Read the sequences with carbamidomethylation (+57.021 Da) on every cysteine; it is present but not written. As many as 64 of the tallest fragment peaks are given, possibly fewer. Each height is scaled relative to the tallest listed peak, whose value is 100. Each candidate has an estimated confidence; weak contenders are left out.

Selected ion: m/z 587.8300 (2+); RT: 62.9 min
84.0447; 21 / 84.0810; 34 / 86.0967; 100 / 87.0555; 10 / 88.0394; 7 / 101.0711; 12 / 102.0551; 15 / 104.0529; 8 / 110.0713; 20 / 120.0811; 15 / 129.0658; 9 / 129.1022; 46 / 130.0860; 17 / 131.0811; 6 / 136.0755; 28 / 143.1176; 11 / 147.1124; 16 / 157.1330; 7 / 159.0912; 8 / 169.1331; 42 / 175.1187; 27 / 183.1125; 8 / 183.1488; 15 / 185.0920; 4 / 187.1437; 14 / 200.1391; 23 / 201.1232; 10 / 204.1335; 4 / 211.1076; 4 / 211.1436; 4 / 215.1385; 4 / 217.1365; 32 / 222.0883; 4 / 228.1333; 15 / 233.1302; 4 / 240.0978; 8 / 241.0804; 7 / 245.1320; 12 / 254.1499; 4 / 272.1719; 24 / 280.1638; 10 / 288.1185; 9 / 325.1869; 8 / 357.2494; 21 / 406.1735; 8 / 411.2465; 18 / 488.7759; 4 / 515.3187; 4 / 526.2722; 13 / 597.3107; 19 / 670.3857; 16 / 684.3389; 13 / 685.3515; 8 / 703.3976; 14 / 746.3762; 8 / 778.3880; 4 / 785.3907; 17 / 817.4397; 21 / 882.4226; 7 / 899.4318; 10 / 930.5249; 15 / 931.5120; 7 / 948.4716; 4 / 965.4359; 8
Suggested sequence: LMLNSTSAPLK (99%)
Modifications: none
Molecular formula: C51H91N13O16S
Backbone bonds with an ion: 6 of 10
Precursor neutral mass: 1173.645 Da
Order not fixed by the main ion series: L1-M2, S5-T6, S7-A8, P9-L10
Fragment ions: 84.0810 imm(K-NH3), 86.0967 imm(L/I), 87.0555 imm(N), 104.0529 imm(M), 129.1022 y1-H2O, 130.0860 y1-NH3, 147.1124 y1, 217.1365 a2, 245.1320 b2, 357.2494 y3, 515.3187 y5, 703.3976 y7, 817.4397 y8, 930.5249 y9

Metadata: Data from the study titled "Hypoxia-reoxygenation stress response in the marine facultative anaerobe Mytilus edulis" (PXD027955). Species of origin: Mytilus edulis. Sample details: material: digestive gland mitochondria; extract: phosphoprotein enrichment; treatment: hypoxia-reoxygenation (10 min anoxia, 15 min reoxygenation). Digestion of the proteins employed trypsin. Instrument used: Q Exactive.